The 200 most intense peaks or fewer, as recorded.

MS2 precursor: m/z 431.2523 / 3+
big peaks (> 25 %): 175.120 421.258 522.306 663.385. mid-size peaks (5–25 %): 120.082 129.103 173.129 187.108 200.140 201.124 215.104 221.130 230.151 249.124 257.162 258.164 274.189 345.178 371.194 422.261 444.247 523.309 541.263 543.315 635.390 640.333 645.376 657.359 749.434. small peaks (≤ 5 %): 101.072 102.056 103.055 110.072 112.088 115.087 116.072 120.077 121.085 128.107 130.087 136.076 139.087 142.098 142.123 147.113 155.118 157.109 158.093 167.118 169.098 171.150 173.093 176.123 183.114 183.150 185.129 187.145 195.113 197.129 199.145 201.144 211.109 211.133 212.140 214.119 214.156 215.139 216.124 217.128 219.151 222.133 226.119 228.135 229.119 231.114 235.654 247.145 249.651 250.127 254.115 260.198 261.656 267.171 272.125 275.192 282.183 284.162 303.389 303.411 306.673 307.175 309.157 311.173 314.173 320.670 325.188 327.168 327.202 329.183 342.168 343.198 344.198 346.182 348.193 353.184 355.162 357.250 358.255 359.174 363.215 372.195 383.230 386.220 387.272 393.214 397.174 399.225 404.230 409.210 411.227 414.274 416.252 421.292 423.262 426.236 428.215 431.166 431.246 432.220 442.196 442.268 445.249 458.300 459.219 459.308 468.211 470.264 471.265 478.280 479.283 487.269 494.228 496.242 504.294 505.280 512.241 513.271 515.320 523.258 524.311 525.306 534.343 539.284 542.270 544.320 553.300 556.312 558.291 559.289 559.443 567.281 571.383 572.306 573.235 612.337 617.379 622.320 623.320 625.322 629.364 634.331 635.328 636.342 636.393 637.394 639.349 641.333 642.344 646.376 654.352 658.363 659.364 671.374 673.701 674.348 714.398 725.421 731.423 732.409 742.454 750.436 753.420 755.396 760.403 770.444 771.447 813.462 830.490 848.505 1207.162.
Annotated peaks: 112.09 Imm-R-NH3, 120.08 Imm-F, 121.09 Imm-F 13C, 157.11 y1-H2O, 158.09 y1-NH3, 171.15 int. VV-CO, 173.09 b3 2+, 175.12 y1, 176.12 y1 13C, 187.11 int. DV-CO, 187.15 int. IT-CO, 197.13 int. IT-H2O, 199.15 int. VV, 200.14 int. NI-CO, 201.14 int. NI-CO 13C, 211.13 y3 2+, 212.14 b2-H2O, 214.12 int. VN, 215.10 int. DV, 215.14 int. IT, 219.15 int. FV-CO, 221.13 int. TF-CO, 222.13 int. TF-CO 13C, 228.14 int. NI, 230.15 b2, 231.11 int. TF-H2O, 247.15 int. FV, 249.12 int. TF, 250.13 int. TF 13C, 257.16 y2-NH3, 261.66 y4 2+, 274.19 y2, 275.19 y2 13C, 314.17 int. DVV, 320.67 b6-NH3 2+, 327.17 b3-H2O, 327.20 int. VNI, 329.18 b6 2+, 343.20 int. KDV, 345.18 b3, 346.18 b3 13C, 348.19 int. TFV, 404.23 y3-NH3, 416.25 a4, 421.26 y3, 422.26 y3 13C, 423.26 y3 13C2, 426.24 b4-H2O, 428.22 int. DVVN, 442.27 int. KDVV, 444.25 b4, 445.25 b4 13C, 504.29 y4-H2O, 505.28 y4-NH3, 515.32 a5, 522.31 y4, 523.31 y4 13C, 524.31 y4 13C2, 525.31 b5-H2O, 543.32 b5, 544.32 b5 13C, 617.38 y5-H2O, 629.36 a6, 635.39 y5, 636.39 y5 13C, 637.39 y5 13C2, 639.35 b6-H2O, 640.33 b6-NH3, 641.33 b6-NH3 13C, 646.38 parent 2+, 657.36 b6, 658.36 b6 13C, 659.36 b6 13C2, 731.42 y6-H2O, 732.41 y6-NH3, 749.43 y6, 750.44 y6 13C, 753.42 b7-NH3, 770.44 b7, 771.45 b7 13C, 830.49 y7-H2O, 848.51 y7
Match: TKDVVNITFVR - secure, 98%
Mods: none | Chemical formula: C58H98N16O17 | Bond coverage: 9 of 10 | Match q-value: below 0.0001 | Protein: Adrenodoxin-like protein 2, mitochondrial (Fdx2, Q8SZA8) | Species: Drosophila melanogaster

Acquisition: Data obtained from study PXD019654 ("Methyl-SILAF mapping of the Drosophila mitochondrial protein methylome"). Sampled organism(s): Drosophila melanogaster. Protein cleavage by trypsin. Fragmentation technique: HCD.